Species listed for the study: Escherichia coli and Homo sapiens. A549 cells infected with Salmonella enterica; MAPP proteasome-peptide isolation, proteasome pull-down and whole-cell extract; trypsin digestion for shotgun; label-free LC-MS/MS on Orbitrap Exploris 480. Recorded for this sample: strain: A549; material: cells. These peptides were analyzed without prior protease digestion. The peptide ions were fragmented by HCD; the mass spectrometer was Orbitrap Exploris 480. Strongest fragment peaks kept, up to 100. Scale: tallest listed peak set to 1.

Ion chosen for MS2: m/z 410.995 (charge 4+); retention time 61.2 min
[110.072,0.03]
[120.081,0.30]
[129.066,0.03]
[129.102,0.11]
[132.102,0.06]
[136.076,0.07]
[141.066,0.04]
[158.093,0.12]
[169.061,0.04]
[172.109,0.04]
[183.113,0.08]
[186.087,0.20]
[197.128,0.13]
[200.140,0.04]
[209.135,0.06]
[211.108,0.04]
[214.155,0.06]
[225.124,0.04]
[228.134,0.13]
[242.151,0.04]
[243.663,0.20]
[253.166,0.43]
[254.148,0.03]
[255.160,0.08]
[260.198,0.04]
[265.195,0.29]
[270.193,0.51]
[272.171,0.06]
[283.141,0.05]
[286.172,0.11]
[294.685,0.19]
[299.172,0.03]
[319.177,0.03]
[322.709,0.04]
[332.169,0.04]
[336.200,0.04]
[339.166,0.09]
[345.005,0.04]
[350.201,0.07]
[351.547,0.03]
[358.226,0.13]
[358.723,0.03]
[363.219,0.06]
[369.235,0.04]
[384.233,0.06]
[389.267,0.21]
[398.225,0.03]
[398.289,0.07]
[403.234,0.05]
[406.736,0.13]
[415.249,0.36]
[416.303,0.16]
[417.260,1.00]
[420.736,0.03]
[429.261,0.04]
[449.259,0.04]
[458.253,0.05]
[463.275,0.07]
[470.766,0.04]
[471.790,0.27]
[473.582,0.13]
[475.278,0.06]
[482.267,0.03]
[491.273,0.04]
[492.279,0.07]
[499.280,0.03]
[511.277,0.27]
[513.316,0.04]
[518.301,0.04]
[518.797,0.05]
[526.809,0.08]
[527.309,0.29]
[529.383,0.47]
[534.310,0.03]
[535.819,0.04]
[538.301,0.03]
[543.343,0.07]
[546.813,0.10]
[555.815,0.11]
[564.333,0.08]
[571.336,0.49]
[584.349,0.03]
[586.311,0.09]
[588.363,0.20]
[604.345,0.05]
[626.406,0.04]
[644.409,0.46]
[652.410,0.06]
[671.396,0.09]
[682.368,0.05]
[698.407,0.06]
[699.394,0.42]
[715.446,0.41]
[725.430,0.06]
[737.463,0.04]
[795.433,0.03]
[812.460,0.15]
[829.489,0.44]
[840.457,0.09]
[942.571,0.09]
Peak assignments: 132.10 y1, 260.20 y2, 416.30 y3, 529.38 y4, 265.20 y4^2+, 644.41 y5, 322.71 y5^2+, 715.45 y6, 358.23 y6^2+, 829.49 y7, 415.25 y7^2+, 942.57 y8, 471.79 y8^2+, 535.82 y9^2+, 564.33 y10^2+, 270.19 b2, 417.26 b3, 209.14 b3^2+, 571.34 b5, 286.17 b5^2+, 699.39 b6, 350.20 b6^2+, 499.28 b9^2+, 398.29 y3-18, 200.14 y3-17^2+, 812.46 y7-17, 463.28 y8-17^2+, 527.31 y9-17^2+, 555.82 y10-17^2+, 604.35 y11-17^2+, 253.17 b2-17, 682.37 b6-17, 398.23 b7-17^2+, 389.27 a3, 543.34 a5, 671.40 a6, 158.09 internal GQ-28, 186.09 internal GQ, 214.16 internal QL-28, 228.13 internal LN, 242.15 internal QL, 283.14 internal PGQ, 299.17 internal GQL, 458.25 internal RFPG, 513.32 internal DLRK, 120.08 F immonium
Sequence: LRFPGQLNADLRKL (prob. 99%)
Modified residues: none
Molecular formula: C74H125N23O19
Calculated mass: 1639.9522 Da
Intensity explained: 70%